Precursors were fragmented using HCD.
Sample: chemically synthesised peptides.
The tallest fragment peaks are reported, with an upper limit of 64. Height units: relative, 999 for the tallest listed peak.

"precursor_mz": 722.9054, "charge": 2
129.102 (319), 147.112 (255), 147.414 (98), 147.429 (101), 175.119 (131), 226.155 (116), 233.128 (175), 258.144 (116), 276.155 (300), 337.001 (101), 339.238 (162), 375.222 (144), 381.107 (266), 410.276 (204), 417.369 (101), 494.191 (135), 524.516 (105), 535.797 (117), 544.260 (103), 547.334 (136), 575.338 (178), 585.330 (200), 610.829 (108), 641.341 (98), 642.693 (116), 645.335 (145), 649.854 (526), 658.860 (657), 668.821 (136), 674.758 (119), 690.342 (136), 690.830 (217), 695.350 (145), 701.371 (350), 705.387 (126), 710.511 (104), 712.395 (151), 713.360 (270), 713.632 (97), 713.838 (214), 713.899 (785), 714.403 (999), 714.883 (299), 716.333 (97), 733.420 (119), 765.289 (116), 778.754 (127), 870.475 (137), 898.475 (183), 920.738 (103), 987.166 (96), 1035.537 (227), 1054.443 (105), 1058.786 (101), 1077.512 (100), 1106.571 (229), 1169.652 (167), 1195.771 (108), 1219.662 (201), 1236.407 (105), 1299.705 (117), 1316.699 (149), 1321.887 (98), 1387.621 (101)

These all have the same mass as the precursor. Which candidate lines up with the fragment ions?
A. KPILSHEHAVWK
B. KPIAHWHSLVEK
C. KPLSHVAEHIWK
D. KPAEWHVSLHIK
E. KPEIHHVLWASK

Answer: B, KPIAHWHSLVEK.

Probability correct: 0.99
Peak labels:
714.403,parent-18^2 iso1
713.899,parent-18^2
658.860,y11^2
649.854,b11^2
129.102,y1-18
276.155,y2
147.112,y1
1106.571,y9
1035.537,y8
410.276,b4
1219.662,y10
585.330,b10^2
898.475,y7
575.338,y5
1169.652,b10
339.238,b3
712.395,y6
1316.699,y11
375.222,y3
870.475,b7
547.334,b5
733.420,b6
535.797,b9^2
258.144,y2-18
226.155,b2
641.341,b11-17^2